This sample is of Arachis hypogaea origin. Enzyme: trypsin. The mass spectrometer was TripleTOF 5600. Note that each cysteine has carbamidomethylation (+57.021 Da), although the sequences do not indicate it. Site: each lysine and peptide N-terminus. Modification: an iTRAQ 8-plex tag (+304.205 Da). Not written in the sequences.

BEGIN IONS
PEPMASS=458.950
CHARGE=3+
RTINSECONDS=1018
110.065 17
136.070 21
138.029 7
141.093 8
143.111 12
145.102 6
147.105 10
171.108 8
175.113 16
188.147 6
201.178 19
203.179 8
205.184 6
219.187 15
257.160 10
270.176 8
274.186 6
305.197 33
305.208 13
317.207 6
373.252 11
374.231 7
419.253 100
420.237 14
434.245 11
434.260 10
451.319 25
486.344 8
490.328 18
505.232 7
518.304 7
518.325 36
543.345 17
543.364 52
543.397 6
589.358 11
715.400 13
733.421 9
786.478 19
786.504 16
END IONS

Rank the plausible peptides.
NVAGSVGIVVR (confidence 99%)

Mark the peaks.
257.160 is y2-NH3, 274.186 is y2, 305.208 is intact tag, 373.252 is y3, 419.253 is b1, 486.344 is y4, 490.328 is a2, 518.325 is b2, 543.364 is y5, 589.358 is b3, 715.400 is b5-H2O, 733.421 is b5, 786.478 is y8